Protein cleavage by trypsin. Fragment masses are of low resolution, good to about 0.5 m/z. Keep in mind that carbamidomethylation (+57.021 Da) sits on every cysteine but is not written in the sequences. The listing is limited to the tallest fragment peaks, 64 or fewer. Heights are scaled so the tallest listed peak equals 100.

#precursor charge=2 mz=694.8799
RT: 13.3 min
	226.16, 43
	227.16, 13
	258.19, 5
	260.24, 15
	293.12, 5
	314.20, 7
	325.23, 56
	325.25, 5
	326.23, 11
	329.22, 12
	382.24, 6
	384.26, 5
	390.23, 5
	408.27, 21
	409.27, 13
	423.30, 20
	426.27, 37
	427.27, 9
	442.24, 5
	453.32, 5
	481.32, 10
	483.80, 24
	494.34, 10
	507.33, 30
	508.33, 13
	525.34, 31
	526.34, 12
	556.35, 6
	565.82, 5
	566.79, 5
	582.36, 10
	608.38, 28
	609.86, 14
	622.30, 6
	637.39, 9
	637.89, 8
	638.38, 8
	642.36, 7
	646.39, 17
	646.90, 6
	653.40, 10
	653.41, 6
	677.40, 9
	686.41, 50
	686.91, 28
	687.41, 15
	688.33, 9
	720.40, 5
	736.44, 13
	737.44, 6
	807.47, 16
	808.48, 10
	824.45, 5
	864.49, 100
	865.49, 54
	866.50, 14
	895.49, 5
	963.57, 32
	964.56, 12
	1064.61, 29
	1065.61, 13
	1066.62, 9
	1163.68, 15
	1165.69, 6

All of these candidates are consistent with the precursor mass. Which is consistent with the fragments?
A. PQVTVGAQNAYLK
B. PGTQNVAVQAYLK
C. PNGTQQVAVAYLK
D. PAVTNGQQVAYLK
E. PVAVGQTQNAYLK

Candidate A. For the b and y ions, the match counts are 18 for A, 7 for B, 6 for C, 6 for D and 8 for E.

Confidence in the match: 99%
Matched peaks:
226.16  b2
260.24  y2
325.23  b3
408.27  b4-18
423.30  y3
426.27  b4
427.27  b4 13C
494.34  y4
507.33  b5-18
525.34  b5
526.34  b5 13C
582.36  b6
608.38  y5
637.39  y12-18(2+)
646.39  y12(2+)
653.40  b7
736.44  y6
737.44  y6 13C
807.47  y7
808.48  y7 13C
864.49  y8
865.49  y8 13C
895.49  b9
963.57  y9
964.56  y9 13C
1064.61  y10
1065.61  y10 13C
1163.68  y11